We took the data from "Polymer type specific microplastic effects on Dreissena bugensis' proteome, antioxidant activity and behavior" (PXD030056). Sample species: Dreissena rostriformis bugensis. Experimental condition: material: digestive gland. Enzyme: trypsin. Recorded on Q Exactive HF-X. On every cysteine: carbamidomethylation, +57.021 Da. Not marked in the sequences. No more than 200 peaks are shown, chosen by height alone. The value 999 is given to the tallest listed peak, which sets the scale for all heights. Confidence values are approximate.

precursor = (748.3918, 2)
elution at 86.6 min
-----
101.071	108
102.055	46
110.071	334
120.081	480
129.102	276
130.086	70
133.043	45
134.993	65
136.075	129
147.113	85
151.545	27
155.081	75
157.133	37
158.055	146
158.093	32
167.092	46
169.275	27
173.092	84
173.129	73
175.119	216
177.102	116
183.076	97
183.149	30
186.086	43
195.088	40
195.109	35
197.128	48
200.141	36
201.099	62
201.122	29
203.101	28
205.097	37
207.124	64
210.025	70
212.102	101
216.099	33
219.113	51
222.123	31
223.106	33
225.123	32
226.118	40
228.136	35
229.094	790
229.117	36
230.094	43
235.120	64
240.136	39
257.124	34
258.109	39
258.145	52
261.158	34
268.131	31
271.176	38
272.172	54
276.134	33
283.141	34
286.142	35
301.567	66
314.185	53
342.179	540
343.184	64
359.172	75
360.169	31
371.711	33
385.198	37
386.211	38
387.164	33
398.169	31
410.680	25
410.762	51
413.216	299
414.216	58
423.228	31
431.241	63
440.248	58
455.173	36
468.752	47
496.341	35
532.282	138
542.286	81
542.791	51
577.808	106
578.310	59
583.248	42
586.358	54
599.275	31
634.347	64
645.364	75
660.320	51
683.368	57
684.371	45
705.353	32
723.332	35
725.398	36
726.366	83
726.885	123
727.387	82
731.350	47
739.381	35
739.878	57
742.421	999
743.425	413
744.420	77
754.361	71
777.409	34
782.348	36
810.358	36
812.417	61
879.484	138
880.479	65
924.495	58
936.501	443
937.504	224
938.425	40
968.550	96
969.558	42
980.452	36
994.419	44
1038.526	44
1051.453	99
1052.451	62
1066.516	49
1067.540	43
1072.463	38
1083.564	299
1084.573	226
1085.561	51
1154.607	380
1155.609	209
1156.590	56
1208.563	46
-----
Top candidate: (carb)-GGAIAFGHPLGATGAR
Assignment confidence: fairly confident
Could also be: nothing close
Molecular formula: C65H102N22O19
Mass error: -0.1 ppm
Bond coverage: 10 of 15
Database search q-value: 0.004
Order taken from the database: G1-G2, G11-A15
Ions assigned: 175.119 is y1 +R; 532.282 is y6; 645.364 is y7 +L; 742.421 is y8 +P; 371.711 is y8^2; 879.484 is y9 +H; 440.248 is y9^2; 936.501 is y10 +G; 468.752 is y10^2; 1083.564 is y11 +F; 542.286 is y11^2; 1154.607 is y12 +A; 577.808 is y12^2; 634.347 is y13^2 +I; 158.055 is b2 +(carb)-GG; 229.094 is b3 +A; 342.179 is b4 +I; 413.216 is b5 +A; 754.361 is b8 +FGH; 158.093 is y1-17; 386.211 is y4-18; 725.398 is y8-17; 431.241 is y9-18^2; 201.099 is a3; 314.185 is a4; 726.366 is a8; 739.381 is precursor-18^2; 739.878 is precursor-17^2; 155.081 is int AT-18; 167.092 is int GH-28; 173.092 is int AT; 177.102 is int FG-28; 195.088 is int GH; 205.097 is int FG; 207.124 is int HP-28; 219.113 is int AF; 235.120 is int HP; 276.134 is int AFG; 110.071 is immonium H; 120.081 is immonium F; 343.184 is b4 13C; 414.216 is b5 13C; 542.791 is y11^2 13C; 578.310 is y12^2 13C; 743.425 is y8 13C; 937.504 is y10 13C; 1084.573 is y11 13C; 1155.609 is y12 13C